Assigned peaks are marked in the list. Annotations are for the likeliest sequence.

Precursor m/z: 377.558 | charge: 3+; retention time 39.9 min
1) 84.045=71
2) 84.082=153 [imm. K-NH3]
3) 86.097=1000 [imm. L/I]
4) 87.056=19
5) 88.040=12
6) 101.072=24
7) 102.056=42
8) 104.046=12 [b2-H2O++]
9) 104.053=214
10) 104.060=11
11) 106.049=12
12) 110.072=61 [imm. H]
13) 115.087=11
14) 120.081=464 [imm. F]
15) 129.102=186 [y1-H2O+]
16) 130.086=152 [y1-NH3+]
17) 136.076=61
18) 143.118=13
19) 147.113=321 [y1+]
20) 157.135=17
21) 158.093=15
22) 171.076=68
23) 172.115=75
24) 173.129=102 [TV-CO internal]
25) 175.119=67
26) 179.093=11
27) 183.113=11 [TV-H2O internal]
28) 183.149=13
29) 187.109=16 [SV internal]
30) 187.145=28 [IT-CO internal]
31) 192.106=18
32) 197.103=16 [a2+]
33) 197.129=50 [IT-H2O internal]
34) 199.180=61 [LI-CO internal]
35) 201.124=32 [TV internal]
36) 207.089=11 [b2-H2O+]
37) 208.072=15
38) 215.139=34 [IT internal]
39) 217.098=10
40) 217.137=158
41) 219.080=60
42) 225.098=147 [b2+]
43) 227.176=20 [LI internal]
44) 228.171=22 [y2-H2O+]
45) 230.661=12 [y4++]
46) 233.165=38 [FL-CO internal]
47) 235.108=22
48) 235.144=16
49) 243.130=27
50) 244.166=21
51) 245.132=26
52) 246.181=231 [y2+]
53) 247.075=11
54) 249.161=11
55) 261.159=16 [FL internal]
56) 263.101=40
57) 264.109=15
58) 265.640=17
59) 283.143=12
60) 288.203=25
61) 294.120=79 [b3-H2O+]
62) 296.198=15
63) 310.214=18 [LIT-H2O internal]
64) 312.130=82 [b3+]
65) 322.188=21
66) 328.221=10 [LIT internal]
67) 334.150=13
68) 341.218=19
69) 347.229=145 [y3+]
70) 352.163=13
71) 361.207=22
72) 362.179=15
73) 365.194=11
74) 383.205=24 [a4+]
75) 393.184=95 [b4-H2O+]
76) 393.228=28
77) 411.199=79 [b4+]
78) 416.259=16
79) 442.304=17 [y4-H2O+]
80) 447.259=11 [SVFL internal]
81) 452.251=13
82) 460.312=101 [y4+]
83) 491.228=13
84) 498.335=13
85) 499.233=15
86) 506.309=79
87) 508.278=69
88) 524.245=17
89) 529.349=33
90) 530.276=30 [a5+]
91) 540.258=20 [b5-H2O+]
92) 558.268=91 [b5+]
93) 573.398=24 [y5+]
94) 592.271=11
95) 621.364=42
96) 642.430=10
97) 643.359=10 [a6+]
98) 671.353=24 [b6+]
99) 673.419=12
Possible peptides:
* SHSVFLITVK	99%
Modifications: none; Intensity explained: 70%; Bond coverage: 8 of 9; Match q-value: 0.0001; Residues whose order the peaks leave open: S1-H2

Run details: The digesting enzyme was trypsin. Fragmentation was done with HCD.